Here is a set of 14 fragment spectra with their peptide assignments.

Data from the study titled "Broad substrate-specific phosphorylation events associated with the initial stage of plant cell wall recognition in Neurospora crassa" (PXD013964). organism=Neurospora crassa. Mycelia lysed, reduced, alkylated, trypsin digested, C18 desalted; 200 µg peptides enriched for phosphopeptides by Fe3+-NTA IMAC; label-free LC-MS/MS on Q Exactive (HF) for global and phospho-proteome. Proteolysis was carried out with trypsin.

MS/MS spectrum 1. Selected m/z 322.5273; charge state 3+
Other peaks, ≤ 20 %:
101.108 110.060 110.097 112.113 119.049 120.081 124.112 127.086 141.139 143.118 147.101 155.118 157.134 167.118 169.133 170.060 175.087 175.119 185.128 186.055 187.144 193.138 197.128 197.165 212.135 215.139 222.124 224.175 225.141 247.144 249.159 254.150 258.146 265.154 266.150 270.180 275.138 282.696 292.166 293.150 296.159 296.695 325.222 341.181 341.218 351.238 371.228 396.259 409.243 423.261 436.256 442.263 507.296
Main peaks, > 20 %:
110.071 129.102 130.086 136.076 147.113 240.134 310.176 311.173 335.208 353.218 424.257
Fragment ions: y1 +K at 147.11; y2 +Y at 310.18; y3 +L at 423.26; y3(2+) at 212.14; b2 +EK at 258.15; b3 +L at 371.23; b4 +A at 442.26; y1-H2O at 129.10; y1-NH3 at 130.09; y2-H2O at 292.17; y2-NH3 at 293.15; b2-H2O at 240.13; b3-H2O at 353.22; b4-H2O at 424.26; int. LA-CO at 157.13; int. LA at 185.13; int. TL-CO at 187.14; int. TL-H2O at 197.13; int. TL at 215.14; imm. K at 101.11; imm. Y at 136.08
Call: EKLATLYK (very high)
Bond coverage: 6 of 7

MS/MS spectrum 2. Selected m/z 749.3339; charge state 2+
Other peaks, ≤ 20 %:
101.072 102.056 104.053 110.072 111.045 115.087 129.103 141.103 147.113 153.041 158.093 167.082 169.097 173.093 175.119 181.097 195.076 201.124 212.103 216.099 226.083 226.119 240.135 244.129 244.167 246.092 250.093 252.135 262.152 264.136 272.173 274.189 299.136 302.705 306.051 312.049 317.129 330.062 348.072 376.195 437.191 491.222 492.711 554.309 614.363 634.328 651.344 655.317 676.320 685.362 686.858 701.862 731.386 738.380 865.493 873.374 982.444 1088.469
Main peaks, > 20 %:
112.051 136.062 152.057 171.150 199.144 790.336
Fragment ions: y1 +R at 175.12; y2 +S at 262.15; y3 +N at 376.20; y4 +D at 491.22; y7 +PSD at 790.34; b2 +VV at 199.14; y1-NH3 at 158.09; y8-H3PO4 at 873.37; y8-H3PO4(2+) at 437.19; y10-H3PO4 at 1088.47; a2 at 171.15; imm. Q at 101.07
Call: VVISQT[+79.9663]PSDDNSR (very high)
Bond coverage: 6 of 12

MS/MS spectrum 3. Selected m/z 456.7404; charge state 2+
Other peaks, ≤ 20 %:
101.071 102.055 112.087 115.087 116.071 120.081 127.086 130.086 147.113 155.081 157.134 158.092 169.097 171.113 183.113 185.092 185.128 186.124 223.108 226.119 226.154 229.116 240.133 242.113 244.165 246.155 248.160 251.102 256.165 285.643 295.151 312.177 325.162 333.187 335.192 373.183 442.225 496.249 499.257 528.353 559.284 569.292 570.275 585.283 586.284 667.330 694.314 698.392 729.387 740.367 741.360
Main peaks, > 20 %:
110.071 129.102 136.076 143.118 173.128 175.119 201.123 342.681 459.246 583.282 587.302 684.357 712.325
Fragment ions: y1 +R at 175.12; y2 +H at 312.18; y3 +F at 459.25; y4 +Q at 587.30; y5 +P at 684.36; y5(2+) at 342.68; b2 +ID at 229.12; y1-NH3 at 158.09; y2-NH3 at 295.15; y3-NH3 at 442.23; y4-H2O at 569.29; y4-NH3 at 570.28; y4-NH3(2+) at 285.64; y5-NH3 at 667.33; b5-H2O at 583.28; a2 at 201.12; int. PQF at 373.18; imm. Q at 101.07; imm. H at 110.07; imm. R-NH3 at 112.09; imm. F at 120.08
Call: IDPQFHR (very high)
Bond coverage: 5 of 6

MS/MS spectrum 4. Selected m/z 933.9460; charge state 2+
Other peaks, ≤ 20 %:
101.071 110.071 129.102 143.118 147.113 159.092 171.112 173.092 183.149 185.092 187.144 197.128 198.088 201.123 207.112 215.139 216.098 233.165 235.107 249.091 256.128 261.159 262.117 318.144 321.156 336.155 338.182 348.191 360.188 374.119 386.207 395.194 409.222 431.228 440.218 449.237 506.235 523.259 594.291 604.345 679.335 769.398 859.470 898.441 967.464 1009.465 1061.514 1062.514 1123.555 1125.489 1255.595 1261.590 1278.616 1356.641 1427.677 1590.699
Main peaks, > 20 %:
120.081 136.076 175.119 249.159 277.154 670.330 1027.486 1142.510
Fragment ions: y1 +R at 175.12; y2 +Y at 338.18; y3 +A at 409.22; y4 +N at 523.26; y5 +F at 670.33; y6 +V at 769.40; y7 +E at 898.44; y8 +E at 1027.49; y9 +D at 1142.51; y10 +L at 1255.60; y11 +T at 1356.64; y12 +A at 1427.68; b2 +YL at 277.15; b3 +Y at 440.22; y2-NH3 at 321.16; y4-NH3 at 506.24; y8-H2O at 1009.47; y9-NH3 at 1125.49; b5-H2O at 594.29; a2 at 249.16; int. AT at 173.09; int. TL-CO at 187.14; int. TL-H2O at 197.13; int. YA-CO at 207.11; int. TL at 215.14; int. YA at 235.11; int. FN at 262.12; int. YAT-H2O at 318.14; int. YAT at 336.16; int. LYA at 348.19; int. DEE at 374.12; int. LYAT at 449.24; imm. F at 120.08; imm. Y at 136.08
Call: YLYATLDEEVFNAYR (very high)
Bond coverage: 13 of 14

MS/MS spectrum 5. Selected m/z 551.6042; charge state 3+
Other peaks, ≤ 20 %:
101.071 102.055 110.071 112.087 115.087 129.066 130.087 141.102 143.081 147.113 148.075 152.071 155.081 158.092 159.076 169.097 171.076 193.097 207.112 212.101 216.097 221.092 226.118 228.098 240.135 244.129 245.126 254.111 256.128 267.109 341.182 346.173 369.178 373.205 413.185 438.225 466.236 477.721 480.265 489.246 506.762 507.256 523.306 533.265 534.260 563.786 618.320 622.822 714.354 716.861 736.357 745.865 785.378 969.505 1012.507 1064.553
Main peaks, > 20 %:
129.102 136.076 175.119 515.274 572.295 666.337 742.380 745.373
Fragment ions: y1 +R at 175.12; y6 at 618.32; y10(2+) at 515.27; y11(2+) +N at 572.30; y12(2+) +T at 622.82; y13(2+) +S at 666.34; y14(2+) +T at 716.86; y15(2+) +G at 745.37; b2 +YG at 221.09; y1-NH3 at 158.09; y2-NH3 at 245.13; y10-NH3(2+) at 506.76; y11-NH3(2+) at 563.79; a2 at 193.10; int. PA-CO at 141.10; int. GT at 159.08; int. PA at 169.10; int. NP at 212.10; int. TN at 216.10; int. PAS at 256.13; imm. R-NH3 at 112.09; imm. Y at 136.08
Call: YGTSTNPASRPSTASR (very high)
Bond coverage: 8 of 15

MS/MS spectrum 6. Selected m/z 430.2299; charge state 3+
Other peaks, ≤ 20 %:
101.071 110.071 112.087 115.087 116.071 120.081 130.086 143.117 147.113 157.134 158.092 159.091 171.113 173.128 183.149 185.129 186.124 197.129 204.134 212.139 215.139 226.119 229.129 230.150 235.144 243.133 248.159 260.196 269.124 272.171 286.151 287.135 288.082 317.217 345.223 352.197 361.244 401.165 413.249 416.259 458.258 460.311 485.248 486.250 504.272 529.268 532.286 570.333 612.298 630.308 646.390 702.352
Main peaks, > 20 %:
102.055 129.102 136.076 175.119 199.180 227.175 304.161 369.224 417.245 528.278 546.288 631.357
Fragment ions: y1 +R at 175.12; y2 +E at 304.16; y3 +L at 417.25; y4 +E at 546.29; b2 +TK at 230.15; b4 +LD at 458.26; b6 +DG at 630.31; y1-NH3 at 158.09; y2-H2O at 286.15; y2-NH3 at 287.14; y4-H2O at 528.28; b2-H2O at 212.14; b6-H2O at 612.30; int. DDG at 288.08; int. LDDG at 401.17; imm. E at 102.06; imm. R-NH3 at 112.09
Call: TKLDDGLELER (very high)
Bond coverage: 7 of 10

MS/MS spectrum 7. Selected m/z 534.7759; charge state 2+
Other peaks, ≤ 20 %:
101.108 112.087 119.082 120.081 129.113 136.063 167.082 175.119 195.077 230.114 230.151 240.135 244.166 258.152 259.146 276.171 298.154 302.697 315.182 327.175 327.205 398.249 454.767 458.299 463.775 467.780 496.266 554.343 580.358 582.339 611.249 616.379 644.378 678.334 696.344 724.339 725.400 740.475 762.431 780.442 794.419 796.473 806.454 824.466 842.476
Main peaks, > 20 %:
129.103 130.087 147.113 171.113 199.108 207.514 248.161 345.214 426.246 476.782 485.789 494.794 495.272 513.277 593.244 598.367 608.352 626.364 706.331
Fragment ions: y1 +K at 147.11; y2 +T at 248.16; y3 +P at 345.21; y4 +L at 458.30; b6 at 724.34; y1-H2O at 129.10; y1-NH3 at 130.09; y2-H2O at 230.15; y3-H2O at 327.21; b3-H3PO4 at 327.18; b4-H3PO4 at 426.25; b5-H3PO4 at 513.28; b5-H2O at 593.24; b6-H3PO4 at 626.36; b6-H2O at 706.33; b8-H3PO4 at 824.47; a1 at 129.11; a6 at 696.34; precursor-H3PO4(2+) at 485.79; int. PT-CO at 171.11; int. PT at 199.11; imm. K at 101.11; imm. R-NH3 at 112.09
Call: RTS[+79.9663]VSLPTK (high) / RT[+79.9663]SVSLPTK (very low)
The peaks do not settle the modification site.
Bond coverage: 4 of 8

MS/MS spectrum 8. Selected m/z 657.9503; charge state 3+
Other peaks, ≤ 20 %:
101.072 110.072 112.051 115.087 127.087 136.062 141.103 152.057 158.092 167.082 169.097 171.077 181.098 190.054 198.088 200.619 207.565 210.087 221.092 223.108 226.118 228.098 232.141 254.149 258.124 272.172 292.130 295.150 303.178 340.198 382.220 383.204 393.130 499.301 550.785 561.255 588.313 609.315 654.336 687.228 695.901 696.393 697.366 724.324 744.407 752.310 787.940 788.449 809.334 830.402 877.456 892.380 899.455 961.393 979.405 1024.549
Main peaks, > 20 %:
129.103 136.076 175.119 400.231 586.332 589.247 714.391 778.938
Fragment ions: y1 +R at 175.12; y2 +G at 232.14; y3 +A at 303.18; y4 +P at 400.23; y4(2+) at 200.62; y5 +V at 499.30; y6 +S at 586.33; y7 +Q at 714.39; y8 +Y at 877.46; b5 at 687.23; y1-NH3 at 158.09; y4-H2O at 382.22; y4-NH3 at 383.20; y7-NH3 at 697.37; b3-H3PO4 at 393.13; b5-H3PO4 at 589.25; b6-H3PO4 at 752.31; b7-H3PO4 at 809.33; int. PA-CO at 141.10; int. PA at 169.10; int. YG at 221.09; int. PAG at 226.12; int. YQ at 292.13; imm. Q at 101.07; imm. Y at 136.08
Call: S[+79.9663]RS[+79.9663]PVYGTSYQSVPAGR (very high)
Bond coverage: 9 of 16

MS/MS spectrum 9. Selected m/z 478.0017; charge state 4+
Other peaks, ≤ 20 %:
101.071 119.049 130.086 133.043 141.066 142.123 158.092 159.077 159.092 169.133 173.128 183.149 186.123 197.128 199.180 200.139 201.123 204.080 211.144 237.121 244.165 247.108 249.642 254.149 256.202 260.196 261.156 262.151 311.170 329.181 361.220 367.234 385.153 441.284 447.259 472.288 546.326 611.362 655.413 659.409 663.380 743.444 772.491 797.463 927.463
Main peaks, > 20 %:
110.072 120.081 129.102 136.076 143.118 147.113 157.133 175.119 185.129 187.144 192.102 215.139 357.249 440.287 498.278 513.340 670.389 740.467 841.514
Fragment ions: y1 +R at 175.12; y2 +S at 262.15; y3 +V at 361.22; y4 +H at 498.28; y4(2+) at 249.64; y5 +L at 611.36; y7 +SV at 797.46; y1-NH3 at 158.09; y8-NH3(2+) at 447.26; b2-H2O at 247.11; a2 at 237.12; imm. H at 110.07; imm. Y at 136.08
Call: YTLPDHNASISVLHVSR (high)
Bond coverage: 6 of 16

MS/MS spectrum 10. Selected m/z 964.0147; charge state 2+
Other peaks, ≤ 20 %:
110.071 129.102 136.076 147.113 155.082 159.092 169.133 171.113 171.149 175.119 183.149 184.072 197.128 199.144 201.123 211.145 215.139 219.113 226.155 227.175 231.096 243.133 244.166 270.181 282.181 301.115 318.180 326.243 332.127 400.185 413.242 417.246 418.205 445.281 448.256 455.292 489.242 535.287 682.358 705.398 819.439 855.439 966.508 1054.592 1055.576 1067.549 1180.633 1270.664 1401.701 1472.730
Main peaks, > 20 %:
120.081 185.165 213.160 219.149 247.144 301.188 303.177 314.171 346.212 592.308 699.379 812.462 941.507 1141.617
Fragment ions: y1 +R at 175.12; y2 +Q at 303.18; y3 +D at 418.21; y4 +A at 489.24; y6 +PL at 699.38; y7 +L at 812.46; y8 +E at 941.51; y9 +L at 1054.59; y10 +S at 1141.62; y11 +E at 1270.66; y12 +M at 1401.70; y13 +A at 1472.73; b2 +VI at 213.16; b3 +L at 326.24; b4 +E at 455.29; y6-NH3 at 682.36; a2 at 185.17; int. PLA at 282.18; int. LEA at 314.17; int. EAM at 332.13
Call: VILEAMESLELPLADQR (very high)
Bond coverage: 14 of 16

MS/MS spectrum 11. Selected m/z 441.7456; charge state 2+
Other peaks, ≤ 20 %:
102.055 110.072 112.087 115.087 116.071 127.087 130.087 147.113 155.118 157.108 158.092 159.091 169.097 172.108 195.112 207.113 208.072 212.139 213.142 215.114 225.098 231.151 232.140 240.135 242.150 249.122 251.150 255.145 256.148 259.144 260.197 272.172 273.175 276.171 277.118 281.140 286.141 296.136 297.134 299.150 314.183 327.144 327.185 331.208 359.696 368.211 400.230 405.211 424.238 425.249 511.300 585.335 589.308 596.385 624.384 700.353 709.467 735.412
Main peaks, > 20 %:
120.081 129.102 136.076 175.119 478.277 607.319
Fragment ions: y1 +R at 175.12; y2 +G at 232.14; y3 +V at 331.21; y4 +F at 478.28; y5 +E at 607.32; y6 +K at 735.41; y6(2+) at 368.21; b2 +FK at 276.17; b3 +E at 405.21; y1-H2O at 157.11; y1-NH3 at 158.09; y2-NH3 at 215.11; y3-NH3 at 314.18; y5-H2O at 589.31; y6-NH3(2+) at 359.70; b2-NH3 at 259.14; imm. E at 102.06; imm. R-NH3 at 112.09; imm. F at 120.08
Call: FKEFVGR (very high)
Bond coverage: 6 of 6

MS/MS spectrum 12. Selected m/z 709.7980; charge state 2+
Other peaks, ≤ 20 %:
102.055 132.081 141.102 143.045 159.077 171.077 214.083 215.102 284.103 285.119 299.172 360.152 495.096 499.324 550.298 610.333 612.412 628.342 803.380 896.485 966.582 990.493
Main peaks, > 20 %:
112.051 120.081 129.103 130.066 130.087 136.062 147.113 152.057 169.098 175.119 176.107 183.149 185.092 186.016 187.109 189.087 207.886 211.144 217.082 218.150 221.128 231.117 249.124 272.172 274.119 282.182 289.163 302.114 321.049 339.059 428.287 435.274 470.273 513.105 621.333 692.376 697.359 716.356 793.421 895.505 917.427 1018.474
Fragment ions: y1 +R at 175.12; y3 +FI at 435.27; y4 +D at 550.30; y5 +A at 621.33; y6 +A at 692.38; y7 +T at 793.42; b2 +SE at 217.08; y9-H3PO4 at 990.49; a2 at 189.09; imm. E at 102.06; imm. F at 120.08
Call: SENS[+79.9663]QTAADFIR (very high)
Bond coverage: 7 of 11

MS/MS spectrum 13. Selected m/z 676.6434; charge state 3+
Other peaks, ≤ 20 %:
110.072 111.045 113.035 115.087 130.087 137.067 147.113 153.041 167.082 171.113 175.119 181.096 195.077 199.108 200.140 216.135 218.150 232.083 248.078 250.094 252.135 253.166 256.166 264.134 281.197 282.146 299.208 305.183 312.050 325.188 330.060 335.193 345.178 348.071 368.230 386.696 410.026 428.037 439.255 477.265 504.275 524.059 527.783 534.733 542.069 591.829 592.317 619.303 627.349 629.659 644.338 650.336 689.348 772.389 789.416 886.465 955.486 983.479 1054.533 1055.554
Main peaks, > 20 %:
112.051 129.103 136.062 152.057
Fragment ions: y1 +K at 147.11; y3 +TS at 335.19; y5 +AA at 477.27; y7 +PD at 689.35; y7(2+) at 345.18; y10(2+) +PTT[+79.9663] at 534.73; b2 +SK at 216.14; y1-H2O at 129.10; y1-NH3 at 130.09; y8-H3PO4 at 772.39; y8-H3PO4(2+) at 386.70; b2-NH3 at 199.11
Call: SKSQPTTETPTT[+79.9663]PDAATSK (high)
Bond coverage: 6 of 18

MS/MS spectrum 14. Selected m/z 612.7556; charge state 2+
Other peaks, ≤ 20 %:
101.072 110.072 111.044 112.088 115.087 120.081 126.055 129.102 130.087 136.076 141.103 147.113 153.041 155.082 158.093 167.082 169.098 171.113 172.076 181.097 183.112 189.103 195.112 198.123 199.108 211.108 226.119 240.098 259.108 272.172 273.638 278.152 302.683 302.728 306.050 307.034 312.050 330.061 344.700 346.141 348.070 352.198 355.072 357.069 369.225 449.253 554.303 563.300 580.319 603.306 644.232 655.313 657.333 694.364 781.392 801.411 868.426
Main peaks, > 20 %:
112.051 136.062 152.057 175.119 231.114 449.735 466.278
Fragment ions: y1 +R at 175.12; y2 +P at 272.17; y3 +P at 369.23; y4 +P at 466.28; y5 +N at 580.32; y6 +N at 694.36; y7 +S at 781.39; y8 +S at 868.43; y1-NH3 at 158.09; y3-NH3 at 352.20; y4-NH3 at 449.25; y5-NH3 at 563.30; b2-H3PO4 at 259.11; b3-H3PO4 at 346.14; imm. R-NH3 at 112.09; imm. F at 120.08
Call: [+42.0106]-S[+79.9663]FSSNNPPPR (high) / [+42.0106]-SFS[+79.9663]SNNPPPR (very low)
The peaks do not settle the modification site.
Bond coverage: 8 of 9